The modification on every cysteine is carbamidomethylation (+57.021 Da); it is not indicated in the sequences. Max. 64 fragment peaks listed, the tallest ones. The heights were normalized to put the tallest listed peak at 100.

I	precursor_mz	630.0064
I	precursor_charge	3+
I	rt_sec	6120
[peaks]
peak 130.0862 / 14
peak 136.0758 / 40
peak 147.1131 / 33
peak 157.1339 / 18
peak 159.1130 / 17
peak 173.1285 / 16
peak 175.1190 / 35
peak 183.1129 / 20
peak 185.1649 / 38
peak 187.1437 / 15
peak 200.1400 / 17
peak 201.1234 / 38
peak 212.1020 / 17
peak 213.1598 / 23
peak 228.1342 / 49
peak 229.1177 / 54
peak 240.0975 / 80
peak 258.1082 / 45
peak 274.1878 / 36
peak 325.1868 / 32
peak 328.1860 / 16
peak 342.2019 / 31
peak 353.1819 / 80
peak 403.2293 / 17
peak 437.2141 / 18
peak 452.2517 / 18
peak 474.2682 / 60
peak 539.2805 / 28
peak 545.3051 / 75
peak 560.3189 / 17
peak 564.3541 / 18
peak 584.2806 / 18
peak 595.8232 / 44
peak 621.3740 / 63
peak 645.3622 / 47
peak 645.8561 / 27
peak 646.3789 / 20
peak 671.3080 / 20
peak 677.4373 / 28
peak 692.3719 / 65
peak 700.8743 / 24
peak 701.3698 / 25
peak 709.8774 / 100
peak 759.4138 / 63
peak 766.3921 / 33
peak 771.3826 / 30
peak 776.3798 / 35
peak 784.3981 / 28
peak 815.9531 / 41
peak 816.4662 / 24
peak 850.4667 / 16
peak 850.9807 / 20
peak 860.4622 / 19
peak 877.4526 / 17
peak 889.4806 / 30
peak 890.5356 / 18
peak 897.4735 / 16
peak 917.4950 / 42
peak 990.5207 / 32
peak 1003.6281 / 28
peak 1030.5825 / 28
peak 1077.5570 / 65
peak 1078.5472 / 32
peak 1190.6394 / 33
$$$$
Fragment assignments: 147.11 (y_1), 560.32 (y_4), 776.38 (y_6), 889.48 (y_7), 990.52 (y_8), 1077.56 (y_9), 539.28 (y_9(2+)), 1190.64 (y_10), 595.82 (y_10(2+)), 645.36 (y_11(2+)), 709.88 (y_12(2+)), 759.41 (y_13(2+)), 815.95 (y_14(2+)), 258.11 (b_2), 130.09 (y_1-NH3), 700.87 (y_12-H2O(2+)), 701.37 (y_12-NH3(2+)), 240.10 (b_2-H2O), 353.18 (b_3-H2O), 452.25 (b_4-H2O), 328.19 (internal VEV), 342.20 (internal LVE)
Candidates, best first: {"EQLVEVLSTLTDREQK": 0.99}
Modified residues: none | Formula: C80H138N22O30 | Mass error: +1.3 ppm | Matched intensity: 42% | Cleavages seen: 11 of 15 | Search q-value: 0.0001 | Neutral mass: 1886.997 Da | Order not fixed by the main ion series: E1-Q2, T11-D12, R13-Q15

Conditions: The sample was digested using trypsin.